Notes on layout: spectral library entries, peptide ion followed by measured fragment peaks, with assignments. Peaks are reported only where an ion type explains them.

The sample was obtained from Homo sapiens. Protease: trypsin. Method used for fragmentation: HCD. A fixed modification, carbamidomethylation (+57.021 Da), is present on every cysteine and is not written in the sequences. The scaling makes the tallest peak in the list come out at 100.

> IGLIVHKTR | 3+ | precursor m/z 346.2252
<peaks>
[110.07,11] immonium H
[143.12,27] a2
[171.11,19] b2
[175.12,15] y1
[185.16,10] IV-28 internal
[199.18,10] LI-28 internal
[209.14,2] VH-28 internal
[213.16,3] IV internal
[227.18,6] LI internal
[237.13,10] VH internal
[262.16,3] y4-18^2
[266.16,8] HK internal
[271.16,58] y4^2
[276.17,18] y2
[284.20,38] b3
[311.69,1] y5-18^2
[320.70,35] y5^2
[350.22,3] IVH internal
[365.23,2] VHK internal
[377.24,28] y6^2
[383.27,3] GLIV internal
[386.25,1] y3-18
[387.23,2] y3-17
[404.26,48] y3
[433.78,8] y7^2
[453.29,2] y8-18^2
[453.79,3] y8-18^2 M+1
[462.29,48] y8^2
[478.31,1] IVHK internal
[523.31,2] y4-18
[524.29,5] y4-17
[541.32,100] y4
[622.38,1] y5-18
[623.36,4] y5-17
[640.39,87] y5
[753.47,22] y6
</peaks>
Confidence in the match: secure, 99%